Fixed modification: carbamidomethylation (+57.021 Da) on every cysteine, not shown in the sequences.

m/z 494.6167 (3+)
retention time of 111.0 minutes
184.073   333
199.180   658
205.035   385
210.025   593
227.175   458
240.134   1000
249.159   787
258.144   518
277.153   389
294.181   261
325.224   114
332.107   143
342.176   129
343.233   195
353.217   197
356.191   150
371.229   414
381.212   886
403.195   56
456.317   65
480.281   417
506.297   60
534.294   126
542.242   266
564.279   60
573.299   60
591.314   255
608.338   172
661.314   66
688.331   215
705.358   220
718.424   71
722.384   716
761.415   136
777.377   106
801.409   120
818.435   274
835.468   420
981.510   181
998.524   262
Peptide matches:
#1 GSLIIYLNQVSFK (0.99)
Mods: none
Calculated monoisotopic mass: 1480.8290 Da
Precursor mass error: -0.5 ppm
Intensity explained: 68%
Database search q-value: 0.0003
Protein match: LOW QUALITY PROTEIN: complement C3 (LOC106586139, A0A1S3PMF1)
Residues: 1428-1440
Protein's organism: Salmo salar
Precursor neutral mass: 1480.828 Da
Order taken from the database: G1-L3, F12-K13
Peak annotations: 240.134 [b3-H2O+]; 381.212 [y3+]; 722.384 [y6+]; 199.180 [int(LI-CO)]; 258.144 [b3+]; 227.175 [int(LI)]; 835.468 [y7+]; 480.281 [y4+]; 371.229 [b4+]; 277.153 [y2-NH3+]; 818.435 [y7-NH3+]; 998.524 [y8+]; 294.181 [y2+]; 591.314 [y5-NH3+]; 705.358 [y6-NH3+]; 353.217 [b4-H2O+]; 343.233 [a4+]; 981.510 [y8-NH3+]; 608.338 [y5+]; 356.191 [int(LNQ)]; 342.176 [int(NQV)]

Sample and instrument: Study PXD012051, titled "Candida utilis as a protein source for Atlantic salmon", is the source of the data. The sample comes from Salmo salar. The sample: material: blood plasma. The protein sample was treated with trypsin for digestion. Instrument: Q Exactive.